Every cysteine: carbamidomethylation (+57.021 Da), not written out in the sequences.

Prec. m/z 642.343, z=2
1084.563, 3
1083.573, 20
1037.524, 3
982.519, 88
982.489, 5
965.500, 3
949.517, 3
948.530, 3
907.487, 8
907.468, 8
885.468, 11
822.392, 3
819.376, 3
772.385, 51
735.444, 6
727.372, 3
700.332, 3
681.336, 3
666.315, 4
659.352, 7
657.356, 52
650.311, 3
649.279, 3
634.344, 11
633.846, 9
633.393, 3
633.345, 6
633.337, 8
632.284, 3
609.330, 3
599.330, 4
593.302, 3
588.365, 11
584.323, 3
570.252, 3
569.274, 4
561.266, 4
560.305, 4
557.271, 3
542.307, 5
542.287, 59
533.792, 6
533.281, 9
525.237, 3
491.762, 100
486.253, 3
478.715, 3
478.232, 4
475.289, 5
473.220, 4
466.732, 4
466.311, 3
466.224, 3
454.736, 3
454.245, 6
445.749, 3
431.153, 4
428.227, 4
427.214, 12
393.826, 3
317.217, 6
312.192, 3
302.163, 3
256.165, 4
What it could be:
1. SITPIDPQDLGK - 0.99
Modified residues: none
Calculated mass: 1282.6769 Da
Protein's organism: Candidatus Lokiarchaeum
Measured neutral mass: 1282.671 Da
Peak assignments: 317.217 y3 | 560.305 y5 | 657.356 y6 | 772.385 y7 | 885.468 y8 | 982.519 y9 | 491.762 y9++ | 1083.573 y10 | 542.287 y10++ | 965.500 y9-NH3 | 533.281 y10-H2O++ | 609.330 b6-H2O | 633.337 prec-H2O++ | 312.192 int ITP

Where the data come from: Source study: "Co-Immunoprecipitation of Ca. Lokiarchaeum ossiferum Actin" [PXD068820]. Organism of origin: Candidatus Lokiarchaeum ossiferum. Mild formaldehyde crosslinking, detergent lysis, anti-Lokiactin or IgG magnetic-bead IP; on-bead LysC/trypsin digestion, C18 StageTips; nanoLC (Aurora C18, 60 min gradient) on timsTOF HT in DDA-PASEF mode; FragPipe label-free quantification. Conditions of this sample: material: formaldehyde-crosslinked cell lysate; treatment: anti-Lokiactin antibody pull-down; extract: immunoprecipitation, on-bead digest. Protein cleavage by trypsin. Data were collected on timsTOF HT.